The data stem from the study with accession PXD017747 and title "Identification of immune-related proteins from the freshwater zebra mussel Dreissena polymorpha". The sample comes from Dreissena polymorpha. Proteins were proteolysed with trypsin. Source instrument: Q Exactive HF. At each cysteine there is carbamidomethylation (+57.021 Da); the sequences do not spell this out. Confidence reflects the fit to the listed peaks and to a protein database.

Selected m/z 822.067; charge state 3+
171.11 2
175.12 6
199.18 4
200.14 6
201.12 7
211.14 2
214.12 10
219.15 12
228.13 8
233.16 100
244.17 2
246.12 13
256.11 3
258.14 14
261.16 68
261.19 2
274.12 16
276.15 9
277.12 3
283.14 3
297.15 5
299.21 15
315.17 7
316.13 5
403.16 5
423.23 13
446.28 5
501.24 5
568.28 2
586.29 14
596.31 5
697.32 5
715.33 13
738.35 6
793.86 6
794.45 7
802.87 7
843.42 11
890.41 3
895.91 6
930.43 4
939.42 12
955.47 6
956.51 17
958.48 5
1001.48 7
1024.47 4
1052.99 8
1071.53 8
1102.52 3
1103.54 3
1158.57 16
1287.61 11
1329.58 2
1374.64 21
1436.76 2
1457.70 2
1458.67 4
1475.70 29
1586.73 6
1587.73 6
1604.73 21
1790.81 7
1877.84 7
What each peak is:
mz,ion
171.11,int GI
201.12,int IS
214.12,int VGG
228.13,int GGI
233.16,a(2)
246.12,int SW-CO
256.11,int SW-H2O
258.14,y(2)-H2O
261.16,b(2)
274.12,int SW
276.15,y(2)
277.12,int FE
315.17,int GGIS
316.13,int WE
403.16,int SWE
423.23,y(3)
568.28,y(4)-H2O
586.29,y(4)
697.32,y(5)-H2O
715.33,y(5)
738.35,y(12)++
793.86,y(13)-H2O++
802.87,y(13)++
843.42,y(6)
895.91,y(14)++
930.43,y(15)-H2O++
939.42,y(15)++
956.51,y(7)
1024.47,y(17)++
1052.99,y(18)++
1071.53,y(8)
1102.52,y(19)++
1158.57,y(9)
1287.61,y(10)
1374.64,y(11)
1458.67,y(12)-NH3
1475.70,y(12)
1586.73,y(13)-H2O
1587.73,y(13)-H2O M+1
1604.73,y(13)
1790.81,y(14)
1877.84,y(15)
Putative IDs:
1. LFVGGISWETSESDLKEYFEK [0.99]
Modified residues: none
Elemental formula: C114H166N24O37
Calculated mass: 2463.1846 Da
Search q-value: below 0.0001
Source protein: RRM domain-containing protein (DPMN_181670, A0A9D4DFQ5)
Residues: 28-48
Taxon: Dreissena polymorpha